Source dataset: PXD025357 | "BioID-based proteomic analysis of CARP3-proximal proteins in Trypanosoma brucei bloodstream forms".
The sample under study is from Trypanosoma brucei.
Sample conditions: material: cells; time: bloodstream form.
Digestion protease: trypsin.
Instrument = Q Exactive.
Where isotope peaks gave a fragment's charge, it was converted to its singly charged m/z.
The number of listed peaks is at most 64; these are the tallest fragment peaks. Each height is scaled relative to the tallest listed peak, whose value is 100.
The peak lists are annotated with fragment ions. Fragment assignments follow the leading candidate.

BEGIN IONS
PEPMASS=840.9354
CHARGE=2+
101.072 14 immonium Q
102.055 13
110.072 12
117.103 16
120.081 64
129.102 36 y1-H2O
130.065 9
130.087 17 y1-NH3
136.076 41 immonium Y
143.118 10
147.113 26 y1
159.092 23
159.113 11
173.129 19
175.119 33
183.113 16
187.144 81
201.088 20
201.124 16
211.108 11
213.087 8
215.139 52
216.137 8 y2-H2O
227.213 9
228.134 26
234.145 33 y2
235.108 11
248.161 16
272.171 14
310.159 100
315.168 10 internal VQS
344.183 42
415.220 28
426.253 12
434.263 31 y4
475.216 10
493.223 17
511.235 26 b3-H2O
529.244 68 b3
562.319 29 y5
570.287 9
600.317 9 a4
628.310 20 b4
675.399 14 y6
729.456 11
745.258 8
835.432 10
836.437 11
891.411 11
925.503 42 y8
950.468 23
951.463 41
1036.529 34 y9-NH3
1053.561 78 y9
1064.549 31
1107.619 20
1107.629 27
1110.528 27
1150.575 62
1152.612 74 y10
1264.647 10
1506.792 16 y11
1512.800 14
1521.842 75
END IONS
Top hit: SSK[Biotin]VQSYIQSISK, probable
PTMs: biotinylation on K3 | Formula: C73H121N19O24S | Calculated monoisotopic mass: 1679.8553 Da | Intensity explained: 36% | Backbone bonds with an ion: 9 of 12 | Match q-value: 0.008 | Protein: ZC3H15/TMA46 family C-terminal domain-containing protein (Tb08.29H22.350, Q57W13) | Species: Trypanosoma brucei | Measured neutral mass: 1679.856 Da | Stretches of unproven order: S6-Y7, S10-I11